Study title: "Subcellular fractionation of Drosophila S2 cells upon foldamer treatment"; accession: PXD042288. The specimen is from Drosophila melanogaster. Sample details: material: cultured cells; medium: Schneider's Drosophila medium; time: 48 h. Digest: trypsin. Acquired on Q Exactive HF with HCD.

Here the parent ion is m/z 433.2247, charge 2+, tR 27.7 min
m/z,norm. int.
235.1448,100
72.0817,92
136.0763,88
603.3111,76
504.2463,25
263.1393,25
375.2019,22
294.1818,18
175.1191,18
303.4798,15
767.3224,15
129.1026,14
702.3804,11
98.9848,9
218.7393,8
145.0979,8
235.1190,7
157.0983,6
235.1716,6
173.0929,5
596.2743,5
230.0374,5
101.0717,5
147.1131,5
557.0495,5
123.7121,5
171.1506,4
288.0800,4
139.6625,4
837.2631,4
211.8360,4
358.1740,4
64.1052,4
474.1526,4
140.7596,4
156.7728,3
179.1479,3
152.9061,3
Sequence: YVVEAER 99%
Molecular formula: C38H60N10O13; Error: +0.8 ppm; Bond coverage: 5 of 6; From protein: Hsc70Cb, isoform G (Hsp110, M9MSL3); Species: Drosophila melanogaster; Measured neutral mass: 864.435 Da
Assignments:
235.14,a2
72.08,imm(V)
136.08,imm(Y)
603.31,y5
504.25,y4
263.14,b2
375.20,y3
175.12,y1
702.38,y6
358.17,y3-NH3